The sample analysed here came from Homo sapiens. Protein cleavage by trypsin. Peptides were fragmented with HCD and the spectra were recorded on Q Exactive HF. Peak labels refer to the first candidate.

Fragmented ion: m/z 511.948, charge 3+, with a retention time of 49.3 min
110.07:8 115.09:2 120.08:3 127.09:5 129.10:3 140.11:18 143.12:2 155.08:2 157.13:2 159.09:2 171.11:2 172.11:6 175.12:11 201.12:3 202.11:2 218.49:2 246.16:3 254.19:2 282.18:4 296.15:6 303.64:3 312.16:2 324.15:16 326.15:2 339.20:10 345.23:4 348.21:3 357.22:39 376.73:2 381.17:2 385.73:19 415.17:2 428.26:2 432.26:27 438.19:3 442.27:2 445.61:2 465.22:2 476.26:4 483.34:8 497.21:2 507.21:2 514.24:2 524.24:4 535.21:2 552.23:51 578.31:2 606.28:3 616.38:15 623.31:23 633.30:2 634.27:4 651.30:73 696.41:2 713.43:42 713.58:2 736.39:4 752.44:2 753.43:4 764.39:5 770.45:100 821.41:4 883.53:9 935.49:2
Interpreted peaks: y7 (770.45); b6 (651.30); b5 (552.23); y6 (713.43); y6++ (357.22); y4 (432.26); a6 (623.31); y7++ (385.73); b2 (324.15); y5 (616.38); y1 (175.12); GPK(prop) internal (339.20); y8 (883.53); immonium H (110.07); a2 (296.15); b7 (764.39); GP-CO internal (127.09); PK(prop) internal (282.18); y7-NH3 (753.43); b6-NH3 (634.27); a7 (736.39); y3 (345.23); b8 (821.41); a5 (524.24); b4 (438.19); y2 (246.16); y6-H2O++ (348.21); WGGN internal (415.17); b6++ (326.15); y7-H2O++ (376.73); PK(prop)-CO internal (254.19); y8++ (442.27); b6-H2O (633.30); LG-CO internal (143.12); immonium W (159.09); y6-NH3 (696.41); LG internal (171.11); b5-NH3 (535.21); b3 (381.17); GP internal (155.08); y7-H2O (752.44)
First choice: HWGGNVLGPK(prop)SVAR (prob. 90%)
Modified residues: propionylation on K10
Calculated monoisotopic mass: 1532.8212 Da
Intensity explained: 87%
Bonds covered: 12 of 13
Protein's organism: Homo sapiens